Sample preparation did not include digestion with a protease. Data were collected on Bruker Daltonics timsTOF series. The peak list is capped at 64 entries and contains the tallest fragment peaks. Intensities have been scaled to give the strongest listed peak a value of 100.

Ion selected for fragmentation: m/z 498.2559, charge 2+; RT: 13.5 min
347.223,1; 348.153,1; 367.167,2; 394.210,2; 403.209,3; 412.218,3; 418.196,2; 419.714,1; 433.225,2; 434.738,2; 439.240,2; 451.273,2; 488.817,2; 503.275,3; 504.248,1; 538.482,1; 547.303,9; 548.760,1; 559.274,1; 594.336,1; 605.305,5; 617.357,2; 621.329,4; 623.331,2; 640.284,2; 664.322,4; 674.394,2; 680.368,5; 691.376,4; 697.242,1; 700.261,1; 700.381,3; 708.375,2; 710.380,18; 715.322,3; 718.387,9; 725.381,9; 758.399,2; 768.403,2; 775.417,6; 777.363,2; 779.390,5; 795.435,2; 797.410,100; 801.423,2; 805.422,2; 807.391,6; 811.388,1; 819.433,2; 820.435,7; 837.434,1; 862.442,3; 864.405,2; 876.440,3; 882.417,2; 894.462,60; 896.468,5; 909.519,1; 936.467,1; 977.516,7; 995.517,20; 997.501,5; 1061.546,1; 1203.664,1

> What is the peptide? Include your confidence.
TPSYRITSA, 99%

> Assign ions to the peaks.
m/z 348.153: int(PSY)
m/z 504.248: int(PSYR)
m/z 605.305: b5
m/z 700.381: b6-H2O
m/z 710.380: y6
m/z 718.387: b6
m/z 779.390: y7-H2O
m/z 797.410: y7
m/z 801.423: b7-H2O
m/z 819.433: b7
m/z 894.462: y8
m/z 995.517: parent

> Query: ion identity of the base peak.
m/z 797.410 corresponds to y7, i.e. the last 7 residues (SYRITSA), charge 1+.

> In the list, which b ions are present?
b5, b6 and b7.